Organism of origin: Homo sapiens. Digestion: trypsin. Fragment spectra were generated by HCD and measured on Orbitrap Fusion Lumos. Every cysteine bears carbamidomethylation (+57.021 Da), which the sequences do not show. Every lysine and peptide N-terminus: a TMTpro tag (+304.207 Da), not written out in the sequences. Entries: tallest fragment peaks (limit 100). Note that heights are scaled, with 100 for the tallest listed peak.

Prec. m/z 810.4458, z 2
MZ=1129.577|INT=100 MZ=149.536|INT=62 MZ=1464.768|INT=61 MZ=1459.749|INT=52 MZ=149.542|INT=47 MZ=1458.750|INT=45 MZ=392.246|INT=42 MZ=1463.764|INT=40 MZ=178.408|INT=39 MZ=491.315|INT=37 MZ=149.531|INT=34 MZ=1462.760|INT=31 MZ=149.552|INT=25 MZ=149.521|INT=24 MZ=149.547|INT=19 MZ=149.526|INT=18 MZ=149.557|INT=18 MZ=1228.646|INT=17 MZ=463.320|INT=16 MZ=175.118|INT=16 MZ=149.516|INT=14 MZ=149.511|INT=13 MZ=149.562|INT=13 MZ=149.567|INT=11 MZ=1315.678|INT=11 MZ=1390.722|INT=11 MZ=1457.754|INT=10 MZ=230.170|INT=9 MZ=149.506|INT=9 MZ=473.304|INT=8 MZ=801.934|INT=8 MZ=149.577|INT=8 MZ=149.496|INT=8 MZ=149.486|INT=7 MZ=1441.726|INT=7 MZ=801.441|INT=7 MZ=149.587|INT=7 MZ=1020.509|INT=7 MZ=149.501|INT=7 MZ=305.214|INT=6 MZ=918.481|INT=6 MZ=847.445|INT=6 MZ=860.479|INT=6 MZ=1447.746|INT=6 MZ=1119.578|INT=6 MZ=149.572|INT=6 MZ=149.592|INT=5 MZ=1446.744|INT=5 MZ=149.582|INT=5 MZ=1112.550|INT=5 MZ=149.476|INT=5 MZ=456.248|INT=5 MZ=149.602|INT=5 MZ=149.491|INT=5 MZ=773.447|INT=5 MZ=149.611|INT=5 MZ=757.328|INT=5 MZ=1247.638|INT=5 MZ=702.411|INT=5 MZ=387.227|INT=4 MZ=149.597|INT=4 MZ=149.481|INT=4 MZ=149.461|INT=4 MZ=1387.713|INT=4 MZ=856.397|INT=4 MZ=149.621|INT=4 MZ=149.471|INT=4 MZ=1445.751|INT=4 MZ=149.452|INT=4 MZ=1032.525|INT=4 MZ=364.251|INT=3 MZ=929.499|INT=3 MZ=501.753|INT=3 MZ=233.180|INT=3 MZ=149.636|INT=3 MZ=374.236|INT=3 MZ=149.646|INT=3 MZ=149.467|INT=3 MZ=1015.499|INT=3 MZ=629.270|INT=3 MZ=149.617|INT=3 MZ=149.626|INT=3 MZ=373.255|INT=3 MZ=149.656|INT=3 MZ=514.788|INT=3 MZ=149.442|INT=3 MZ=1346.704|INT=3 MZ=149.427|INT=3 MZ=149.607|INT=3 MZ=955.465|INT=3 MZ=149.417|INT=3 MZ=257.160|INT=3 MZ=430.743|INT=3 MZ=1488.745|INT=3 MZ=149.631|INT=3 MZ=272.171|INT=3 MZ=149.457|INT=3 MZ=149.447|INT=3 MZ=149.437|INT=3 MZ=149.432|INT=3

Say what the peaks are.
175.118 = y1 +R, 373.255 = y3 +VV, 847.445 = y7, 918.481 = y8 +A, 1032.525 = y9 +N, 1129.577 = y10 +P, 1228.646 = y11 +V, 392.246 = b1 +S, 491.315 = b2 +V, 702.411 = b4 +PN, 773.447 = b5 +A, 860.479 = b6 +S, 1020.509 = b7 +C, 1119.578 = b8 +V, 1247.638 = b9 +Q, 1346.704 = b10 +V, 257.160 = y2-NH3, 1015.499 = y9-NH3, 1112.550 = y10-NH3, 473.304 = b2-H2O, 364.251 = a1, 463.320 = a2, 801.441 = precursor-H2O 2+, 801.934 = precursor-NH3 2+, 629.270 = int. PNASCV, 305.214 = intact tag

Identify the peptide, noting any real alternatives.
SVPNASCVQVVR [firm, 99%]